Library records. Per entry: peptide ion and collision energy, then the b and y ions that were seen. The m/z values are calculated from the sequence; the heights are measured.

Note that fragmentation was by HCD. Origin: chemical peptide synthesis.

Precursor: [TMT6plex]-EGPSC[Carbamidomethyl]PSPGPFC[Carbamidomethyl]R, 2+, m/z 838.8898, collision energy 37
175.119 = 42 [y1], 335.150 = 10 [y2], 359.213 = 100 [b1], 416.234 = 58 [b2], 482.218 = 4 [y3],
513.287 = 6 [b3], 579.271 = 17 [y4], 600.319 = 31 [b4], 636.292 = 10 [y5], 733.345 = 67 [y6],
760.350 = 69 [b5], 820.377 = 10 [y7], 857.402 = 12 [b6], 917.430 = 85 [y8], 944.435 = 56 [b7],
1077.460 = 15 [y9], 1098.509 = 21 [b9], 1164.492 = 10 [y10], 1261.545 = 25 [y11], 1318.567 = 75 [y12],
1342.630 = 4 [b11]

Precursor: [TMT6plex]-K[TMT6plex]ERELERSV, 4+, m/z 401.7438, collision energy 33
118.086 = 25 [y1], 205.118 = 15 [y2], 291.529 = 65 [b3³⁺], 294.218 = 52 [b1²⁺], 334.543 = 48 [b4³⁺],
358.739 = 100 [b2²⁺], 361.219 = 65 [y3], 372.238 = 22 [b5³⁺], 415.252 = 62 [b6³⁺], 436.790 = 17 [b3²⁺],
444.749 = 30 [y7²⁺], 467.286 = 28 [b7³⁺], 490.262 = 98 [y4], 509.270 = 20 [y8²⁺], 603.346 = 55 [y5],
622.374 = 17 [b6²⁺], 732.389 = 32 [y6]

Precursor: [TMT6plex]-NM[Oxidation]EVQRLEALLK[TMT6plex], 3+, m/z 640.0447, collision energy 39
344.213 = 33 [b1], 376.276 = 100 [y1], 489.360 = 78 [y2], 491.249 = 4 [b2], 536.358 = 7 [y7²⁺],
558.805 = 4 [b7²⁺], 600.387 = 11 [y8²⁺], 602.444 = 41 [y3], 620.291 = 22 [b3], 623.327 = 15 [b8²⁺],
649.922 = 52 [y9²⁺], 658.845 = 7 [b9²⁺], 673.481 = 63 [y4], 714.443 = 22 [y10²⁺], 719.360 = 19 [b4],
802.524 = 30 [y5], 847.418 = 4 [b5], 915.608 = 19 [y6]

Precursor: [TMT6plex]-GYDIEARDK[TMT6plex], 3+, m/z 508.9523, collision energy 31
324.206 = 1 [y3²⁺], 359.724 = 100 [y4²⁺], 376.276 = 10 [y1], 450.255 = 2 [b2], 480.787 = 80 [y6²⁺],
491.303 = 13 [y2], 517.777 = 4 [b7²⁺], 538.301 = 1 [y7²⁺], 565.282 = 51 [b3], 575.291 = 5 [b8²⁺],
619.833 = 1 [y8²⁺], 678.366 = 12 [b4], 807.409 = 35 [b5], 878.446 = 2 [b6]